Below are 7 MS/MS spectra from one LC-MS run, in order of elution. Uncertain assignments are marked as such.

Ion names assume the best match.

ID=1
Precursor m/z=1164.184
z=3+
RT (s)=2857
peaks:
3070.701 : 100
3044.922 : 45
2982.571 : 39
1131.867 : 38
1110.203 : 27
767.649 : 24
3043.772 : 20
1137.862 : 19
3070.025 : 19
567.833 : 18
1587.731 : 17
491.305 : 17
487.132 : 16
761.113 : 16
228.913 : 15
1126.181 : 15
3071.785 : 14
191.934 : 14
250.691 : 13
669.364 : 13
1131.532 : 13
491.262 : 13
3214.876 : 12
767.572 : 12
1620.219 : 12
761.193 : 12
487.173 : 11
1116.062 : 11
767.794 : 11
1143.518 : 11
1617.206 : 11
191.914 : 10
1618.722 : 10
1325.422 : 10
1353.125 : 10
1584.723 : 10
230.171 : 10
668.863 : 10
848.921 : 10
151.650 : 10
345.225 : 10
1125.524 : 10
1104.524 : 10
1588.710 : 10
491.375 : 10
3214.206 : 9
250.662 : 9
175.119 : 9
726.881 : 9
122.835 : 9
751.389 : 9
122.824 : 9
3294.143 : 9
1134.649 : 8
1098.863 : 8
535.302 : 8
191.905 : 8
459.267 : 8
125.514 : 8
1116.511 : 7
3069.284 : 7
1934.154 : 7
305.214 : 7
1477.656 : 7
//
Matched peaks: 175.119 y_1 +R, 345.225 y_3 +LG, 459.267 y_4 +N, 1134.649 y_7 +K(+304.21)NE, 567.833 y_7++, 668.863 y_9++ +SD, 535.302 b_2 +(+304.21)-TE, 751.389 b_4 +SE, 1131.532 parent-H3PO4+++, 305.214 tag ion, 669.364 y_9++ 13C, 1131.867 parent-H3PO4+++ 13C
Proposed peptide: (+304.21)-TESEM(+15.99)NS(+79.97)NTSNSLEDDSDK(+304.21)NENLGR (tentative) or (+304.21)-TESEM(+15.99)NSNTS(+79.97)NSLEDDSDK(+304.21)NENLGR (speculative) or (+304.21)-TESEM(+15.99)NSNTSNS(+79.97)LEDDSDK(+304.21)NENLGR (speculative) or (+304.21)-TESEM(+15.99)NSNT(+79.97)SNSLEDDSDK(+304.21)NENLGR (speculative)
Same sequence; the site is what is uncertain.

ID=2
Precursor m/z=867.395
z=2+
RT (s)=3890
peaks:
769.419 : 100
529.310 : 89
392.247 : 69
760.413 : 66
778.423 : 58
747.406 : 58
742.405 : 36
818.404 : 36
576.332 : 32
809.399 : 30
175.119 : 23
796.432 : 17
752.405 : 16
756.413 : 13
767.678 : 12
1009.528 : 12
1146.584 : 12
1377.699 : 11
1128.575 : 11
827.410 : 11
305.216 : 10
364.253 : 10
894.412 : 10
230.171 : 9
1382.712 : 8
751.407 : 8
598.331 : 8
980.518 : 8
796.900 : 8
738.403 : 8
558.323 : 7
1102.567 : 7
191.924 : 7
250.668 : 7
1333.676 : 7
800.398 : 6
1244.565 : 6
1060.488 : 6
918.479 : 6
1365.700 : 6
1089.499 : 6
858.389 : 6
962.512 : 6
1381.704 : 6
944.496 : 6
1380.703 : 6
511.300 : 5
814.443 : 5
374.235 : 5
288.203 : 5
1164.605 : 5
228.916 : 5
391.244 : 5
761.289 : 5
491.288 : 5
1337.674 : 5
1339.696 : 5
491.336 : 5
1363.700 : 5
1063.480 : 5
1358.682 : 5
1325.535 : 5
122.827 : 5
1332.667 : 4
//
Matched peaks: 175.119 y_1 +R, 288.203 y_2 +L, 529.310 y_5 +PGS, 894.412 y_8 +PTS(+79.97), 392.247 b_1 +(+304.21)-S, 576.332 b_3 +PS, 511.300 y_5-H2O, 598.331 y_6-H3PO4, 796.432 y_8-H3PO4, 1060.488 y_10-H3PO4, 1244.565 y_12-H3PO4, 558.323 b_3-H2O, 742.405 b_5-H3PO4, 364.253 a_1, 818.404 parent-H3PO4++, 858.389 parent-H2O++, 305.216 tag ion
Proposed peptide: (+304.21)-SPSPS(+79.97)PTS(+79.97)PGSLR (good)
Intensity explained: 38%
Source protein: Serine/threonine-protein kinase DCLK1 (Dclk1, Q9JLM8)
Taxon: Mus musculus

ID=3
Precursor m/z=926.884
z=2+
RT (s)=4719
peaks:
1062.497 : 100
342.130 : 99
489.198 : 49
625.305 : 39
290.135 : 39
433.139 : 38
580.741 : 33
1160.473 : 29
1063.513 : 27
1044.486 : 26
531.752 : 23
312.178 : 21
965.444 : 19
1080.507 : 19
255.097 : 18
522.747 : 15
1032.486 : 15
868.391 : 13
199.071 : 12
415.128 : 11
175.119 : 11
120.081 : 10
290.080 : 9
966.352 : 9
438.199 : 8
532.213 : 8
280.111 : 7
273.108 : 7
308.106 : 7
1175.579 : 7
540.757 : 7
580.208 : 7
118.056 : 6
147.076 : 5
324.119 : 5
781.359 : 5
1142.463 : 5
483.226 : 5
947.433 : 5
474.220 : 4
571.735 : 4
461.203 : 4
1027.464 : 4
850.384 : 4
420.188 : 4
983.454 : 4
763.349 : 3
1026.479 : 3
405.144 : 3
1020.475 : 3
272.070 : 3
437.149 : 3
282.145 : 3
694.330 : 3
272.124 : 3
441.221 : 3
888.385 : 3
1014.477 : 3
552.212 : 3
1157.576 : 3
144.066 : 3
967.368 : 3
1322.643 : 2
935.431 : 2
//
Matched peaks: 175.119 y_1 +R, 312.178 y_2 +H, 441.221 y_3 +E, 625.305 y_5 +PS, 532.213 y_9++, 1160.473 y_10 +P, 580.741 y_10++, 144.066 b_1 +(+42.01)-T, 273.108 b_2 +E, 433.139 b_3 +C(+57.02), 580.208 b_4 +F, 694.330 y_6-H3PO4, 781.359 y_7-H3PO4, 868.391 y_8-H3PO4, 965.444 y_9-H3PO4, 483.226 y_9-H3PO4++, 1062.497 y_10-H3PO4, 1142.463 y_10-H2O, 531.752 y_10-H3PO4++, 571.735 y_10-H2O++, 1175.579 y_11-H3PO4, 1322.643 y_12-H3PO4, 255.097 b_2-H2O, 415.128 b_3-H2O, 405.144 a_3, 552.212 a_4, 272.070 int(EC(+57.02)-H2O), 272.124 int(PSS), 280.111 int(C(+57.02)F-CO), 282.145 int(PPS), 290.080 int(EC(+57.02)), 308.106 int(C(+57.02)F), 437.149 int(EC(+57.02)F), 120.081 imm F
Proposed peptide: (+42.01)-TEC(+57.02)FLPPSSS(+79.97)PSEHR (good)
Intensity explained: 54%
Source protein: RalA-binding protein 1 (Ralbp1, Q62172)
Taxon: Mus musculus

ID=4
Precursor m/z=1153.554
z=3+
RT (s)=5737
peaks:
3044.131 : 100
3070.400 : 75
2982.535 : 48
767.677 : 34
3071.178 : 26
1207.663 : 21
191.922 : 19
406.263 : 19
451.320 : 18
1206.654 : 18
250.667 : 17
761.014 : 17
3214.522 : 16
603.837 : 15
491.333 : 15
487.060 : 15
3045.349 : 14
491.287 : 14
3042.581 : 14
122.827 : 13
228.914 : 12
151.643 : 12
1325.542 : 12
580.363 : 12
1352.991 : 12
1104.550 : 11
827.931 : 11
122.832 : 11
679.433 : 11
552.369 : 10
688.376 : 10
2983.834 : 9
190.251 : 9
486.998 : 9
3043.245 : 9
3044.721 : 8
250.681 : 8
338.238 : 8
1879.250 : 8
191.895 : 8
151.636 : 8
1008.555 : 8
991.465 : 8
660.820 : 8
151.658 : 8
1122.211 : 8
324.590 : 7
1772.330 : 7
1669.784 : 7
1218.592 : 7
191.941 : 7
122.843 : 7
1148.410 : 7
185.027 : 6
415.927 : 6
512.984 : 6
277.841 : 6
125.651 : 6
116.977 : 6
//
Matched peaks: 451.320 y_1 +K(+304.21), 580.363 y_2 +E, 679.433 y_3 +V, 1008.555 y_6 +AEE, 1206.654 y_8 +PT, 603.837 y_8++, 406.263 b_1 +(+304.21)-T, 991.465 b_7, 1104.550 b_8 +L, 827.931 y_14-H3PO4++, 1207.663 y_8 13C
Proposed peptide: (+304.21)-TPDSNGDLDTGSELGPGS(+79.97)PAPTAEEVEK(+304.21) (fair) or (+304.21)-TPDSNGDLDTGS(+79.97)ELGPGSPAPTAEEVEK(+304.21) (speculative)
Same sequence; the site is what is uncertain.
Source protein: Sphingomyelin synthase-related protein 1 (Samd8, Q9DA37)
Taxon: Mus musculus

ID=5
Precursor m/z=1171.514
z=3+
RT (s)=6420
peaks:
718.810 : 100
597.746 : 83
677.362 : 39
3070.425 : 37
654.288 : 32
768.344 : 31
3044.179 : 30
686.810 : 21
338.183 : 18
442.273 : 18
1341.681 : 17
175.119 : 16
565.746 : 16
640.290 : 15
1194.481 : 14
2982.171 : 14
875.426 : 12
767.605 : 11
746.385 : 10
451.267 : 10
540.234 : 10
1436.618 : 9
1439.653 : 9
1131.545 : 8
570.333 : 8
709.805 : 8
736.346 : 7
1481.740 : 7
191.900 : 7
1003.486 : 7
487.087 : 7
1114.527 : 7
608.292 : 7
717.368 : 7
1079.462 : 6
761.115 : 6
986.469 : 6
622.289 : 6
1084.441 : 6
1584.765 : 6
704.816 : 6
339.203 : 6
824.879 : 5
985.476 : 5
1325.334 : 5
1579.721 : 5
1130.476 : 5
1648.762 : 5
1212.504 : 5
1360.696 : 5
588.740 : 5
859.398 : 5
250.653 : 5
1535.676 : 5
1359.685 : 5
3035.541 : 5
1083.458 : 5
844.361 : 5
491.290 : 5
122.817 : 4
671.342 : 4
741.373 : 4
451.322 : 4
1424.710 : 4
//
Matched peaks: 175.119 y_1 +R, 686.810 y_12++, 1535.676 y_13 +Y, 768.344 y_13++, 1648.762 y_14 +L, 824.879 y_14++
Proposed peptide: (+42.01)-MS(+79.97)FAMLRS(+79.97)APPPGRYLYPEVSPLSEDEDR (speculative) or (+42.01)-MS(+79.97)FAMLRSAPPPGRY(+79.97)LYPEVSPLSEDEDR (speculative) or (+42.01)-MSFAMLRS(+79.97)APPPGRY(+79.97)LYPEVSPLSEDEDR (speculative)
Same sequence; the site is what is uncertain.

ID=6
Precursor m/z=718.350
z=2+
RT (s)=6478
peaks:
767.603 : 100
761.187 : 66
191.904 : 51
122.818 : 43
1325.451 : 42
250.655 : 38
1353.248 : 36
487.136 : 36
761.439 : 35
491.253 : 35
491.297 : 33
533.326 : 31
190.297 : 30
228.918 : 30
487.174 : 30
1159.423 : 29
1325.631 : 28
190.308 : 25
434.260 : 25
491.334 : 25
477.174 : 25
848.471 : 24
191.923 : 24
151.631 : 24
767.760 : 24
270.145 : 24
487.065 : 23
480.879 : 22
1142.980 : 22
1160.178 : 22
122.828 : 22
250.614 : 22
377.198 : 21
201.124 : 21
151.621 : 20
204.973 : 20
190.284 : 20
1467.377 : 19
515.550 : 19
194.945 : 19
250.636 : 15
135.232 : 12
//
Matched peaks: 487.174 y_4, 434.260 b_1 +(+304.21)-E, 533.326 b_2 +V, 761.439 b_4 +LD, 848.471 b_5 +S, 201.124 y_2-H2O
Proposed peptide: (+304.21)-EVLDSTT(+79.97)SSL (speculative) or (+304.21)-EVLDSTTS(+79.97)SL (speculative) or (+304.21)-EVLDSTTSS(+79.97)L (speculative) or (+304.21)-EVLDST(+79.97)TSSL (speculative)
Same sequence; the site is what is uncertain.
Source protein: Metabotropic glutamate receptor 3 (Grm3, Q9QYS2)
Taxon: Mus musculus

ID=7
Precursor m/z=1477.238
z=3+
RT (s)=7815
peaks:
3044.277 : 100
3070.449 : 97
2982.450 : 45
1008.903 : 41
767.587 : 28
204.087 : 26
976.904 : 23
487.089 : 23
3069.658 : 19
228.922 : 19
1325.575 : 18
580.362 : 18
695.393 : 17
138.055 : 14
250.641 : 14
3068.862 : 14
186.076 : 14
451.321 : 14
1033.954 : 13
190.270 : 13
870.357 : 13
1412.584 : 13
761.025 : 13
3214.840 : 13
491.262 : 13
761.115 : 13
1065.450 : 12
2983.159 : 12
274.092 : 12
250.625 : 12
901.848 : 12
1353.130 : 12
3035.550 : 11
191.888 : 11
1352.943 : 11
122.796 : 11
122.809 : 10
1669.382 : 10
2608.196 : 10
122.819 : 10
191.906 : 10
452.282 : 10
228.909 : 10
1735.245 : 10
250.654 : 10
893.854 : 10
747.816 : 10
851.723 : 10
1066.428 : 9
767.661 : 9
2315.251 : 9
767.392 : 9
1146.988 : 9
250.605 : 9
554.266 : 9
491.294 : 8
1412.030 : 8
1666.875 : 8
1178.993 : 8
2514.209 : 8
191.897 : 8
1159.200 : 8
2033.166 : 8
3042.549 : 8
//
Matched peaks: 451.321 y_1 +K(+304.21), 580.362 y_2 +E, 695.393 y_3 +D, 452.282 b_1 +(+304.21)-F, 901.848 b_13++, 1008.903 b_15++ +VD, 1065.450 b_16++ +L
Proposed peptide: (+304.21)-FSEMM(+15.99)DHMGGDEDVDLPEVDGADDDS(+79.97)QDS(+79.97)DDEK(+304.21) (speculative) or (+304.21)-FSEM(+15.99)MDHMGGDEDVDLPEVDGADDDS(+79.97)QDS(+79.97)DDEK(+304.21) (speculative) or (+304.21)-FSEMMDHM(+15.99)GGDEDVDLPEVDGADDDS(+79.97)QDS(+79.97)DDEK(+304.21) (speculative)
Same sequence; the site is what is uncertain.

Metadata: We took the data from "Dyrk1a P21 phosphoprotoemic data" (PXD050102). Source species: Mus musculus. Conditions of this sample: material: whole brain; time: postnatal day 21; extract: phosphopeptide immunoaffinity enrichment. The digest was prepared with trypsin. MS/MS on Orbitrap Fusion, fragmentation by HCD.